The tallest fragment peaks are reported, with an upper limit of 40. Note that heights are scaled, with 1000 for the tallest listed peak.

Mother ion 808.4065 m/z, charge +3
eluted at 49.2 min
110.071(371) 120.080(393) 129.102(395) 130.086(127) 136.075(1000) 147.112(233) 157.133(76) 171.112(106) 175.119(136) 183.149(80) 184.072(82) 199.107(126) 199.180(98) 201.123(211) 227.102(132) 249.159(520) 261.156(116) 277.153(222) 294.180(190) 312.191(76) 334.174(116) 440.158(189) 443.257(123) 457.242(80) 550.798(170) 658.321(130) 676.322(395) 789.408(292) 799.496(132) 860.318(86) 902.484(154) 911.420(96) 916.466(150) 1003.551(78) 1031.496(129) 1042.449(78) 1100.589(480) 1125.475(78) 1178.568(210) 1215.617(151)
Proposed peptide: YLGFNDLANSLDPTLIGDDKNK
How sure: fairly confident, 90%
Close rivals: none found
Monoisotopic mass: 2422.2016 Da; Precursor mass error: -1.6 ppm; Bonds covered: 9 of 21; Protein's organism: Homo sapiens; Neutral mass: 2422.198 Da
Matched peaks:
120.080,F immonium
129.102,y(1)-H2O
130.086,y(1)-NH3
136.075,Y immonium
147.112,y(1)
171.112,LG internal
199.107,PT internal
201.123,SL internal
249.159,a(2)
261.156,y(2)
277.153,b(2)
294.180,PTL-H2O internal
312.191,PTL internal
334.174,b(3)
550.798,y(10) 2+
676.322,y(6)
789.408,y(7)
902.484,y(8)
1100.589,y(10)
1215.617,y(11)

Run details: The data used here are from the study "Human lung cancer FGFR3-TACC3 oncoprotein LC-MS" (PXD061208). Biological source: Homo sapiens. Sample details: strain: A549; material: cell lysate immunoprecipitate; genotype: FGFR3 overexpression; extract: anti-FLAG immunoprecipitation. Proteins were proteolysed with trypsin. Peptides were fragmented with HCD and the spectra were recorded on Orbitrap Exploris 480.